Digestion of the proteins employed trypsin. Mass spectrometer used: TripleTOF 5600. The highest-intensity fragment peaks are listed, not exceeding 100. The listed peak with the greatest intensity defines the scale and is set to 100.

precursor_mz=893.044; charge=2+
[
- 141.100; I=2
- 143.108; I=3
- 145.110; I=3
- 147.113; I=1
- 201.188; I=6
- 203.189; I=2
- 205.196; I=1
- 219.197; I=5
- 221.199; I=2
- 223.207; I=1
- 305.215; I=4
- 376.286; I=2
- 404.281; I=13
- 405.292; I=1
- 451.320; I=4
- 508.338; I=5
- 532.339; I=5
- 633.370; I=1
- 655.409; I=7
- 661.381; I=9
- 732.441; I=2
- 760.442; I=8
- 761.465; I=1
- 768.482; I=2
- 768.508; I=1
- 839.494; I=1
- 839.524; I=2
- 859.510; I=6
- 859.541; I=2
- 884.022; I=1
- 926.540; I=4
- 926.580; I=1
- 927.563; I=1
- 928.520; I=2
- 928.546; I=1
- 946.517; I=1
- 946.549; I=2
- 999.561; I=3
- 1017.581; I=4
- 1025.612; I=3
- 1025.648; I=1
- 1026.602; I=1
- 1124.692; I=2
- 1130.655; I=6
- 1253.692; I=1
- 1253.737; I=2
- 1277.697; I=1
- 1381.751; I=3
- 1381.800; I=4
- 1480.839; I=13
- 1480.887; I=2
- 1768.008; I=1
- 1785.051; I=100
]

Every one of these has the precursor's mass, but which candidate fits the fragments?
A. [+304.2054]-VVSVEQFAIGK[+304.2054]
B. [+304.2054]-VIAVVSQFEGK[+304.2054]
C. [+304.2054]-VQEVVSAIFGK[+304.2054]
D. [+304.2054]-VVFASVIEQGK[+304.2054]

Choose C, [+304.2054]-VQEVVSAIFGK[+304.2054]. Count of matched b and y ions: 6 for A, 4 for B, 17 for C and 4 for D.

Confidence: confident, 99%
Fragment assignments:
376.286,a1
404.281,b1
451.320,y1
508.338,y2
532.339,b2
655.409,y3
661.381,b3
760.442,b4
768.482,y4
839.524,y5
859.510,b5
884.022,prec-H2O++
928.546,b6-H2O
946.549,b6
999.561,b7-H2O
1017.581,b7
1025.612,y7
1124.692,y8
1130.655,b8
1253.737,y9
1381.800,y10